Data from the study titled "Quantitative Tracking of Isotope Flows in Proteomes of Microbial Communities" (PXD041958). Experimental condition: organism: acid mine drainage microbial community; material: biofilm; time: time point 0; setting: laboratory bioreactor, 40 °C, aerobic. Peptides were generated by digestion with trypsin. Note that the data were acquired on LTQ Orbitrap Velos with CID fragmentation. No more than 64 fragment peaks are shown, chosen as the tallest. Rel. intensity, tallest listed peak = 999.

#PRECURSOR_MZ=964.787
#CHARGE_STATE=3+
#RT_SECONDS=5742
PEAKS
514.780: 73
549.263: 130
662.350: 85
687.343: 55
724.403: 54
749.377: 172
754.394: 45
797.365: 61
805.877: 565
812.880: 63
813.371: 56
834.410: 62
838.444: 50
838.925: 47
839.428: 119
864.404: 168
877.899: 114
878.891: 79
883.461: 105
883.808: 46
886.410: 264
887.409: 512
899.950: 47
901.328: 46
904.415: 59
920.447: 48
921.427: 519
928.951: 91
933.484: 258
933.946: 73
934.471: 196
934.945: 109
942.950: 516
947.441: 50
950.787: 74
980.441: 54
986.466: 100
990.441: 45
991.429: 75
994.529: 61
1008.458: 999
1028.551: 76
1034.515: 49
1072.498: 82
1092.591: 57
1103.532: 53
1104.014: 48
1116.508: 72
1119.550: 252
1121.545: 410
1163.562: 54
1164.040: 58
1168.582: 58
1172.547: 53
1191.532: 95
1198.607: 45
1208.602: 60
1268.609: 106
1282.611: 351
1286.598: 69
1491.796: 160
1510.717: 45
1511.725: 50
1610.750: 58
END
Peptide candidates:
* SKWLGDFVGEYPMNFISGDSINNSSK: 99%
Modified residues: none
Peak assignments:
549.263: y5+
662.350: y6+
749.377: y7+
864.404: y8+
921.427: y9+
1008.458: y10+
1121.545: y11+
1268.609: y12+
1610.750: y15+
805.877: y15++
887.409: y16++
980.441: y18++
687.343: b6+
834.410: b7+
933.484: b8+
1119.550: b10+
1282.611: b11+
1510.717: b13+
812.880: b14++
886.410: b15++
942.950: b16++
986.466: b17++
1072.498: b19++
1172.547: b21++
1286.598: b23++
904.415: y9-NH3+
990.441: y10-H2O+
991.429: y10-NH3+
797.365: y15-NH3++
878.891: y16-NH3++
877.899: b15-NH3++
933.946: b16-H2O++
1163.562: b21-H2O++
1164.040: b21-NH3++
1511.725: b13+ isotope